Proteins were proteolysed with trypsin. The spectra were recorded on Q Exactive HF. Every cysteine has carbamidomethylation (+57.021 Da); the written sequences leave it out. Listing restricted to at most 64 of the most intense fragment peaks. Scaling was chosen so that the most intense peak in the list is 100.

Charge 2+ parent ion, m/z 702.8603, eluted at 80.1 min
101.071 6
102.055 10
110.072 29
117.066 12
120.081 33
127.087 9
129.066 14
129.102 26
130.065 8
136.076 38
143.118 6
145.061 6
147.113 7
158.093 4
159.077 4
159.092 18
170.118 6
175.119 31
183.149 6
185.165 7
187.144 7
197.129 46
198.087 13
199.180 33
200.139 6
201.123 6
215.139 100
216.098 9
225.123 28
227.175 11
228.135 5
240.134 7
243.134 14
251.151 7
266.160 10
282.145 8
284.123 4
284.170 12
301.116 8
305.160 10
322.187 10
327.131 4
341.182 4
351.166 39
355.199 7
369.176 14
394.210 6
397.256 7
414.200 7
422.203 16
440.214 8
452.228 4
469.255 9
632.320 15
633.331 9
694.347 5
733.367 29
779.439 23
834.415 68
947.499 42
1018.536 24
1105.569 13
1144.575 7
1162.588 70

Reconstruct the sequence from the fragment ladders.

The precursor at m/z 702.8603 with charge 2+ has a neutral mass of 1403.706 Da.

Starting from water plus a proton (19.018), the y series reads from the C-terminus:
y1 175.119: +156.101 = R
y2 322.187: +147.068 = F
y3 469.255: +147.068 = F
y4 632.320: +163.065 = Y
y5 733.367: +101.047 = T
y6 834.415: +101.048 = T
y7 947.499: +113.084 = L/I
y8 1018.536: +71.037 = A
y9 1105.569: +87.033 = S
y10 1162.588: +57.019 = G
From the final y ion to the full peptide (MH+): 242.13 = a gap, perhaps E + L/I, or K + N

Sequence with mass gaps: <gap 242.13>GSALTTYFFR. Leu and Ile weigh the same, so both are written L.

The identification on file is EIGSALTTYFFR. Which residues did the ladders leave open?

EI accounts for the 242.13 gap (calc. 242.127).
Whole peptide: calculated 1403.709 Da, measured 1403.706.

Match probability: 99%
Annotation: 102.055 [a1]; 117.066 [int. GS-CO]; 120.081 [imm F]; 136.076 [imm Y]; 145.061 [int. GS]; 158.093 [y1-NH3]; 159.077 [int. SA]; 175.119 [y1]; 198.087 [int. GSA-H2O]; 215.139 [a2]; 216.098 [int. GSA]; 225.123 [b2-H2O]; 243.134 [b2]; 282.145 [b3-H2O]; 305.160 [y2-NH3]; 322.187 [y2]; 369.176 [b4-H2O]; 440.214 [b5-H2O]; 452.228 [y3-NH3]; 469.255 [y3]; 632.320 [y4]; 694.347 [parent-NH3^2+]; 733.367 [y5]; 834.415 [y6]; 947.499 [y7]; 1018.536 [y8]; 1105.569 [y9]; 1144.575 [y10-H2O]; 1162.588 [y10]